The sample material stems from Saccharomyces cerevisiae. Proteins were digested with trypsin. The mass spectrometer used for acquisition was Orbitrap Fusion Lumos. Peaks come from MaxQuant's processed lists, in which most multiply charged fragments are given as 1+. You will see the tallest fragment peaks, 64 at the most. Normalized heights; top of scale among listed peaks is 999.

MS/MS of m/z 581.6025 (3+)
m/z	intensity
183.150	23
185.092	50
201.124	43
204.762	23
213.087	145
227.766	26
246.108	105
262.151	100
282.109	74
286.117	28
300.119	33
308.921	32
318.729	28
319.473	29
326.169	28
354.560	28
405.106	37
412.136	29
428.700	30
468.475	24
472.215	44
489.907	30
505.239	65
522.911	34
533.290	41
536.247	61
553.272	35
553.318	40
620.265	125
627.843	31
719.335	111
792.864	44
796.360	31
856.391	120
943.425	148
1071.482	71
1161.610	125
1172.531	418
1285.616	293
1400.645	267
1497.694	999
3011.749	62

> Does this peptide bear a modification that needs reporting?
No modifications to list.

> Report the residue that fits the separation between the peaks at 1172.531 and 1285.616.
Measured gap 113.085 versus residue mass 113.084: a match to leucine or isoleucine (L/I).

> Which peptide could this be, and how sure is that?
- TGSPDITQSHVDNESR - 0.99

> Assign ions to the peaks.
185.092  internal SP
213.087  internal PD
246.108  b3
262.151  y2
282.109  internal SPD-18
300.119  internal SPD
326.169  internal PDI
428.700  y7(2+)
472.215  y8(2+)
505.239  y4
536.247  y9(2+)
620.265  y5
719.335  y6
792.864  y14(2+)
856.391  y7
943.425  y8
1071.482  y9
1172.531  y10
1285.616  y11
1400.645  y12
1497.694  y13

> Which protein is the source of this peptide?
Double-strand break repair protein MRE11 (MRE11, P32829), residues 558 to 573.

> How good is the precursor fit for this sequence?
The error is -0.6 ppm, given a calculated m/z of 581.6028.

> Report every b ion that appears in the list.
b3.